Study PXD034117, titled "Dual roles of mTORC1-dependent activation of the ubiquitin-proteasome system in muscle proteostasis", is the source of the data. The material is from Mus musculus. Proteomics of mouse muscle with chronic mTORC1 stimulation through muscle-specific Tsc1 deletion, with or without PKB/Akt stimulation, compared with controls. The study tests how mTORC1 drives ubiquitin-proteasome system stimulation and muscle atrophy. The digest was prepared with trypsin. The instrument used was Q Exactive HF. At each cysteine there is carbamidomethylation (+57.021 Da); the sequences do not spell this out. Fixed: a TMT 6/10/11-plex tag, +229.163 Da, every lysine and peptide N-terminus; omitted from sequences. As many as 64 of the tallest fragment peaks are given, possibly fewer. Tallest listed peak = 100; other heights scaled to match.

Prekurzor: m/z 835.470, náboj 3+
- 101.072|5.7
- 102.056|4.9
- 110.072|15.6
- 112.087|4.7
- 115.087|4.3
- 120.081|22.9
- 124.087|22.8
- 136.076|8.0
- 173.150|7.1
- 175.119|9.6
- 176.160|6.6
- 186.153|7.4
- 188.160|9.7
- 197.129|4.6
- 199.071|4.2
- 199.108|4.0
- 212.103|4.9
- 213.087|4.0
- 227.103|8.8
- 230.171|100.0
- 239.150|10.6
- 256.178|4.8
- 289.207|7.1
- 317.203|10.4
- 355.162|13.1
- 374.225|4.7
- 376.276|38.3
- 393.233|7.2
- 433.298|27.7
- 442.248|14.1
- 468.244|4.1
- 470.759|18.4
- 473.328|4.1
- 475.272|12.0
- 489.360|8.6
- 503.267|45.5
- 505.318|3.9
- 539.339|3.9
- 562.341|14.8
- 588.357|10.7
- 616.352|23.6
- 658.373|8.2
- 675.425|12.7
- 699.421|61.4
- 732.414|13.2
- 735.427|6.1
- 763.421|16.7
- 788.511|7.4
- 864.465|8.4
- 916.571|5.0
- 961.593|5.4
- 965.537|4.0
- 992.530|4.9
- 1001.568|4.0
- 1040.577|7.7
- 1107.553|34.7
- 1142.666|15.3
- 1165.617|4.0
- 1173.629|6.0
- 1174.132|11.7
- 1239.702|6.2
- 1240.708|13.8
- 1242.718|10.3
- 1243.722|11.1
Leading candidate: SGEIFTQDVRPEQLLEGK, probability 0.99
PTMs: only the fixed ones | Elemental formula: C105[13C]8H184N26[15N]2O35 | Matched intensity: 66% | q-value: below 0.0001 | Protein match: Caskin-2 (Caskin2, Q8VHK1) | Location: 471-488 | Protein's organism: Mus musculus | Measured neutral mass: 2503.388 Da | Order not fixed by the main ion series: V9-R10, P11-E12
Peak labels:
| m/z | ion |
|---|---|
| 101.072 | imm. Q |
| 102.056 | imm. E |
| 112.087 | imm. R-NH3 |
| 120.081 | imm. F |
| 199.108 | internal PE-CO |
| 227.103 | internal PE |
| 230.171 | tag ion |
| 256.178 | internal VR |
| 289.207 | a1 |
| 317.203 | b1 |
| 355.162 | internal PEQ |
| 374.225 | b2 |
| 376.276 | y1 |
| 433.298 | y2 |
| 468.244 | internal PEQL |
| 475.272 | a3 |
| 503.267 | b3 |
| 562.341 | y3 |
| 588.357 | a4 |
| 616.352 | b4 |
| 675.425 | y4 |
| 699.421 | y10++ |
| 735.427 | a5 |
| 763.421 | b5 |
| 788.511 | y5 |
| 864.465 | b6 |
| 916.571 | y6 |
| 992.530 | b7 |
| 1001.568 | y15++ |
| 1107.553 | b8 |
| 1142.666 | y8 |